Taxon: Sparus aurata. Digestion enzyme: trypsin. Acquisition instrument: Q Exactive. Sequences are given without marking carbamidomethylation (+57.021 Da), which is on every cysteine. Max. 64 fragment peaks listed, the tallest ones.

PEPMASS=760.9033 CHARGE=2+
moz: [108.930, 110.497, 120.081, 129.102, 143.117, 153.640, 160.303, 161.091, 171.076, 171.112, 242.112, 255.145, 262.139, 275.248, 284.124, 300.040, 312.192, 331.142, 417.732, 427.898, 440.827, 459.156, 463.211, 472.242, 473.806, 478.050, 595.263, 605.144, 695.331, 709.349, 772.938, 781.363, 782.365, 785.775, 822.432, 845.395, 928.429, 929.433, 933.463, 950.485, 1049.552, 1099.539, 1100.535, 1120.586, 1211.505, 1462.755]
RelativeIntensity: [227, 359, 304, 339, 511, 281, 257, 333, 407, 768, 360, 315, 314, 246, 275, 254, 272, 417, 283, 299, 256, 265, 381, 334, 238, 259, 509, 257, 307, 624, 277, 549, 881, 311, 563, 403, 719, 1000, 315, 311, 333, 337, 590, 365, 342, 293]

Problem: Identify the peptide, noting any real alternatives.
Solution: VAETAVQLFVSNDK, probability 99%

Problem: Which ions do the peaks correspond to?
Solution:
- 262.139: y2
- 463.211: y4
- 709.349: y6
- 822.432: y7
- 950.485: y8
- 1049.552: y9
- 1120.586: y10
- 171.112: b2
- 472.242: b5
- 129.102: y1-H2O
- 933.463: y8-NH3
- 143.117: a2
- 120.081: immonium F

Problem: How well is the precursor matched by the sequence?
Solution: From the calculated m/z, 760.9014, an error of +2.5 ppm follows.

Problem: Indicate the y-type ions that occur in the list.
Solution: y2, y4, y6, y7, y8, y9 and y10.

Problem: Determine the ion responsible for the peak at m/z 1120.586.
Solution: The peak at m/z 1120.586 is y10: the last 10 residues (AVQLFVSNDK), charge 1+.

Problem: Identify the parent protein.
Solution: Eukaryotic peptide chain release factor subunit 1 (ETF1, A0A671U9C0), residues 205 to 218.